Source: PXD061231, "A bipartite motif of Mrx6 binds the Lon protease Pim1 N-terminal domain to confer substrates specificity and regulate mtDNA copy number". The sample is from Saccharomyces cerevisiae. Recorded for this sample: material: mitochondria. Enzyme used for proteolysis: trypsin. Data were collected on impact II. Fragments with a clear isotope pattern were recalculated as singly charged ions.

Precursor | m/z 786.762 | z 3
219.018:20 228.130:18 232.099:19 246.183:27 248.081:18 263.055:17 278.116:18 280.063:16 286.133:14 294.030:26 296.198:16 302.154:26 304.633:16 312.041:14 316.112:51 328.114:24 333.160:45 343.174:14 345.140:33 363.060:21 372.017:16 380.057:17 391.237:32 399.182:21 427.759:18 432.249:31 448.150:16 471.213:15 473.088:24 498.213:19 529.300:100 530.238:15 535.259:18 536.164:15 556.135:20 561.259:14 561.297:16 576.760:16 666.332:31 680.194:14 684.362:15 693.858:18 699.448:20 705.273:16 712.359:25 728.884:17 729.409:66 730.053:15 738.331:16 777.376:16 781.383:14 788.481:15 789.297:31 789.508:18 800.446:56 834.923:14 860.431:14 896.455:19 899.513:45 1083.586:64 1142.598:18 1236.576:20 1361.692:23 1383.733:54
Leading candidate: SGLLKETPAWYNVVASIPPSTK (very likely, 90%)
PTMs: none
Formula: C109H172N26O32
Intensity explained: 23%
Backbone bonds with an ion: 6 of 21
Protein: Small ribosomal subunit protein mS23 (RSM25, P40496)
Protein positions: 20-41
Taxon: Saccharomyces cerevisiae
Measured neutral mass: 2357.264 Da
Stretches of unproven order: S1-T7, P8-W10, Y11-V13, A15-I17, P19-K22
What each peak is:
mz,ion
432.249,y4
529.300,y5
729.409,b7
800.446,y8
899.513,y9
1083.586,b10